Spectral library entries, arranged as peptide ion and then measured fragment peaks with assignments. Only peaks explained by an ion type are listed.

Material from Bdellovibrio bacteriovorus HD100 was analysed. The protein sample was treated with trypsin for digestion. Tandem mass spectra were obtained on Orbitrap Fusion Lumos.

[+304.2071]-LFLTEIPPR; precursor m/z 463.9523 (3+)
[565.37:100] = b2
[418.30:83] = b1
[369.22:80] = y3
[482.31:37] = y4
[761.49:24] = b4-H2O
[611.35:21] = y5
[175.12:19] = y1
[678.45:18] = b3
[352.20:17] = y3-NH3
[712.40:15] = y6
[272.17:13] = y2
[908.55:13] = b5
[537.37:11] = a2
[120.08:11] = immonium F
Assignment confidence: almost certain

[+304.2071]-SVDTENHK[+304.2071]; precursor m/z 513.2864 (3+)
[451.32:100] = y1
[606.34:41] = b3
[305.21:30] = tag ion
[294.69:25] = y2++
[836.43:22] = b5
[950.47:21] = b6
[588.38:19] = y2
[707.39:15] = b4
[507.61:15] = p-NH3+++
[392.25:14] = b1
[491.31:12] = b2
[351.71:9] = y3++
[466.76:8] = y5++
[702.42:8] = y3
[689.37:7] = b4-H2O
[922.48:5] = a6
[343.20:4] = y3-NH3++
[1047.53:4] = y6
Assignment confidence: almost certain

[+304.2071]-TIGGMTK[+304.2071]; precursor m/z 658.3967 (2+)
[406.26:100] = b1
[451.32:97] = y1
[552.37:83] = y2
[305.21:82] = tag ion
[633.39:77] = b4
[683.41:55] = y3
[764.43:54] = b5
[605.39:38] = a4
[865.47:28] = b6
[519.34:24] = b2
[797.45:22] = y5
[736.43:20] = a5
[910.54:19] = y6
Assignment confidence: almost certain

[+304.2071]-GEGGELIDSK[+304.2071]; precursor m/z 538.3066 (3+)
[734.36:100] = b5
[653.38:44] = y3
[847.45:37] = b6
[451.32:31] = y1
[605.32:17] = b4
[305.21:17] = tag ion
[706.37:14] = a5
[491.28:10] = b2
[635.37:7] = y3-H2O
[548.30:5] = b3
[819.45:5] = a6
[520.34:4] = y2-H2O
Assignment confidence: almost certain